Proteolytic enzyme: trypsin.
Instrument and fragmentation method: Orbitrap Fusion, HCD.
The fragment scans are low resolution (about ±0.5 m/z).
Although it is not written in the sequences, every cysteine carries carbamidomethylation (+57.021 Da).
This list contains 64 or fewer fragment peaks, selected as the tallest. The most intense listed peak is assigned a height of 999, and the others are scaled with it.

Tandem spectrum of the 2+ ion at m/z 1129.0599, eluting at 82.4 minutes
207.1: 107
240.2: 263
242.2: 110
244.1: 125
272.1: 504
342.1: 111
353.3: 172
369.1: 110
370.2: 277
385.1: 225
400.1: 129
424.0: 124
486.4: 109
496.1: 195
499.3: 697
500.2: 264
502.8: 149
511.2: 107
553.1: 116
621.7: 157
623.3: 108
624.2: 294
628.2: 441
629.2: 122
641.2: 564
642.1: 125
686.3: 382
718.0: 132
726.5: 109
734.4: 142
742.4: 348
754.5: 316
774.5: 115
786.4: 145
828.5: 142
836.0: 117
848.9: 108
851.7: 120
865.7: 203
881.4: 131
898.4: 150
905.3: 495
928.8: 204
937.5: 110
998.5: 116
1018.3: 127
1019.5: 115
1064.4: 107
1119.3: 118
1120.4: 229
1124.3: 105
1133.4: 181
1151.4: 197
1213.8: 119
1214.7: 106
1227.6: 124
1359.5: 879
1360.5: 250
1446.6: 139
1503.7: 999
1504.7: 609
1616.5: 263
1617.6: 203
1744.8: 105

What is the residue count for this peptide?
20 residues.

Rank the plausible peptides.
DGVIQQIGSPEDIYNEPINR
Assignment confidence: 0.99

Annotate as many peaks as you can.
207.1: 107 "none"
240.2: 263 "none"
242.2: 110 "none"
244.1: 125 "a3"
272.1: 504 "b3"
342.1: 111 "none"
353.3: 172 "none"
369.1: 110 "none"
370.2: 277 "none"
385.1: 225 "b4"
400.1: 129 "none"
424.0: 124 "none"
486.4: 109 "none"
496.1: 195 "b5-NH3"
499.3: 697 "y4"
500.2: 264 "y4 iso1"
502.8: 149 "none"
511.2: 107 "none"
553.1: 116 "none"
621.7: 157 "none"
623.3: 108 "b6-H2O"
624.2: 294 "b6-NH3"
628.2: 441 "y5"
629.2: 122 "y5 iso1"
641.2: 564 "b6"
642.1: 125 "b6 iso1"
686.3: 382 "none"
718.0: 132 "none"
726.5: 109 "none"
734.4: 142 "none"
742.4: 348 "y6"
754.5: 316 "b7"
774.5: 115 "none"
786.4: 145 "none"
828.5: 142 "none"
836.0: 117 "none"
848.9: 108 "none"
851.7: 120 "none"
865.7: 203 "none"
881.4: 131 "b9-NH3"
898.4: 150 "b9"
905.3: 495 "y7"
928.8: 204 "none"
937.5: 110 "none"
998.5: 116 "none"
1018.3: 127 "y8"
1019.5: 115 "none"
1064.4: 107 "none"
1119.3: 118 "none"
1120.4: 229 "none"
1124.3: 105 "b11"
1133.4: 181 "y9"
1151.4: 197 "none"
1213.8: 119 "none"
1214.7: 106 "none"
1227.6: 124 "none"
1359.5: 879 "y11"
1360.5: 250 "y11 iso1"
1446.6: 139 "y12"
1503.7: 999 "y13"
1504.7: 609 "y13 iso1"
1616.5: 263 "y14"
1617.6: 203 "y14 iso1"
1744.8: 105 "y15"

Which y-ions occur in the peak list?
y4, y5, y6, y7, y8, y9, y11, y12, y13, y14 and y15.

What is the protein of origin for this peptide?
Spermidine/putrescine import ATP-binding protein PotA (potA, D6GPU7), residues 213 to 232.